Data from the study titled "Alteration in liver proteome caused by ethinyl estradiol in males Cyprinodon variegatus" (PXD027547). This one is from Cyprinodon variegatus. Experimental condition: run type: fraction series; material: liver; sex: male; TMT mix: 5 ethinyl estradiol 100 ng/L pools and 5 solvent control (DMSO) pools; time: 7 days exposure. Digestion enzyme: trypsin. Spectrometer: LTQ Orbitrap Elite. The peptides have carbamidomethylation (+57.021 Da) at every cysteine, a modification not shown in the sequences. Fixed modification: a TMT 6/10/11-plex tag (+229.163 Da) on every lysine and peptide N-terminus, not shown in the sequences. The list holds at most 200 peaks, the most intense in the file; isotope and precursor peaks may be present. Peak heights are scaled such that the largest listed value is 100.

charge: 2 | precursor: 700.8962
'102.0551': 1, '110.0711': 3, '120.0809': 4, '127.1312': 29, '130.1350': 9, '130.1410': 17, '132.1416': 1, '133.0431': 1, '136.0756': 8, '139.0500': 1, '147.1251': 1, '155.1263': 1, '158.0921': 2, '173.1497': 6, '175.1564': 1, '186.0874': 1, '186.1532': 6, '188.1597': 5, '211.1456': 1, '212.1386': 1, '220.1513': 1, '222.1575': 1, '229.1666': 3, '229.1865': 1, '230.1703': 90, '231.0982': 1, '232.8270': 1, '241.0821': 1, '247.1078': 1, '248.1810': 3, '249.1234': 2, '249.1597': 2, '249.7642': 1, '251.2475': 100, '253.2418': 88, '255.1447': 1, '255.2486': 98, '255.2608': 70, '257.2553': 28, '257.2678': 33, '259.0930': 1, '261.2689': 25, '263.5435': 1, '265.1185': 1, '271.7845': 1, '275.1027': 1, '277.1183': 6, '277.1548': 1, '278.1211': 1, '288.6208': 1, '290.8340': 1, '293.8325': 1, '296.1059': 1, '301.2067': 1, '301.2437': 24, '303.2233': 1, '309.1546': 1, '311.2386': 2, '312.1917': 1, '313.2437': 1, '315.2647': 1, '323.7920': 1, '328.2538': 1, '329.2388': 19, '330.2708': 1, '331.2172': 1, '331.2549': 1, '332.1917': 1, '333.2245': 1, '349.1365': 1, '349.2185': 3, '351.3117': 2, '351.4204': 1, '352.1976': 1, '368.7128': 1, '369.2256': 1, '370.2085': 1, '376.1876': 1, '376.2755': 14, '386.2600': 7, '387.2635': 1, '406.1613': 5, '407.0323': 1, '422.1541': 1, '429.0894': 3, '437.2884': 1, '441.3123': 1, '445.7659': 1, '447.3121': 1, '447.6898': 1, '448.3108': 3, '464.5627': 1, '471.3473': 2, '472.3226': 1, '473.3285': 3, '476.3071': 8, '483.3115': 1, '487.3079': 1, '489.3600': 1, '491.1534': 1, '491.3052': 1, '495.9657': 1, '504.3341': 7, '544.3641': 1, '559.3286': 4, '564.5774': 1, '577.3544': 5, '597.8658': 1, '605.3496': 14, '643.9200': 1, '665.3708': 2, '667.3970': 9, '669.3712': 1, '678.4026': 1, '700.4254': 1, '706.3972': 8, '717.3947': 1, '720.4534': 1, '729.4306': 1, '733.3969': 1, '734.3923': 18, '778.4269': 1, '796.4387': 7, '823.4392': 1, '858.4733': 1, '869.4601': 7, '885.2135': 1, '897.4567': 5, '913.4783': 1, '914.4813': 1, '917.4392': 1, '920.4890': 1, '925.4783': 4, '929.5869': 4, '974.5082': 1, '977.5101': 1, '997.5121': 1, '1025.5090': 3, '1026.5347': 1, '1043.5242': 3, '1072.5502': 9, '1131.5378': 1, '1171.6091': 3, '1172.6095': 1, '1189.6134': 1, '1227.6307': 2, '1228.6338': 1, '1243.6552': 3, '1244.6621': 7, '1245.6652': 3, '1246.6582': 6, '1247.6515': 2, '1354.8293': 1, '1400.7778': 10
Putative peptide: VFEEYQK, secure
Modifications: only the fixed ones; Elemental formula: C60[13C]8H103N11[15N]2O18; Calculated mass: 1399.7753 Da; Precursor mass error: +1.8 ppm; Explained intensity: 35%; Bond coverage: 6 of 6; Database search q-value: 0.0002; Neutral mass: 1399.778 Da
Assignments: 102.0551 imm. E, 120.0809 imm. F, 127.1312 reporter, 130.1350 reporter, 130.1410 reporter, 136.0756 imm. Y, 230.1703 whole tag, 301.2437 a(1), 329.2388 b(1), 376.2755 y(1), 448.3108 a(2), 476.3071 b(2), 487.3079 y(2)-NH3, 504.3341 y(2), 577.3544 a(3), 605.3496 b(3), 667.3970 y(3), 706.3972 a(4), 734.3923 b(4), 778.4269 y(4)-H2O, 796.4387 y(4), 869.4601 a(5), 897.4567 b(5), 925.4783 y(5), 997.5121 a(6), 1025.5090 b(6), 1072.5502 y(6), 1400.7778 prec